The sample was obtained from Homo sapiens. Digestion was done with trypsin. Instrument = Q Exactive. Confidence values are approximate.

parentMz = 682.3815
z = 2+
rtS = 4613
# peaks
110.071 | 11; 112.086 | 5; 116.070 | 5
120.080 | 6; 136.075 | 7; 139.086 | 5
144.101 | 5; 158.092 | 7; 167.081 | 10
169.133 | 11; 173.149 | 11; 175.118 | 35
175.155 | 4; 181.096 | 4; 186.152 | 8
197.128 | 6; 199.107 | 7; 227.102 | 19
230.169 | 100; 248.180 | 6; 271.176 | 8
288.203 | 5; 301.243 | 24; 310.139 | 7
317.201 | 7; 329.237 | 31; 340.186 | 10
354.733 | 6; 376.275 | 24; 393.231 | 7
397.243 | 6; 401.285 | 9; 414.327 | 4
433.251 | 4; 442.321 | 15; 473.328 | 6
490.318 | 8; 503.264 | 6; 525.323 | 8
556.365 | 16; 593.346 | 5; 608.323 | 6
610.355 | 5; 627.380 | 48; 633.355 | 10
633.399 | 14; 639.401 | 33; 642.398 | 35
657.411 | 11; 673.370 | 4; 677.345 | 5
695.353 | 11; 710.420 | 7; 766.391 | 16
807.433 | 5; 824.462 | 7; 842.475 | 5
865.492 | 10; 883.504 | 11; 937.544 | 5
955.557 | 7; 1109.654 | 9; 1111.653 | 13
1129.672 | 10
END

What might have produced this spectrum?
1. (+229.16)-VINT(+79.97)PEILR 0.99

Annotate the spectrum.
112.086 -> immonium R-NH3; 158.092 -> y1-NH3; 175.118 -> y1; 230.169 -> cleaved tag; 271.176 -> y2-NH3; 288.203 -> y2; 301.243 -> a1; 329.237 -> b1; 340.186 -> internal-PEI; 401.285 -> y3; 414.327 -> a2; 442.321 -> b2; 556.365 -> b3; 610.355 -> y5-NH3; 627.380 -> y5; 639.401 -> b4-H3PO4; 673.370 -> prec-H2O(2+); 710.420 -> y6-H3PO4; 824.462 -> y7-H3PO4; 865.492 -> b6-H3PO4; 937.544 -> y8-H3PO4

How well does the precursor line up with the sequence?
The calculated m/z equals 682.3810; accordingly, the error equals +0.7 ppm.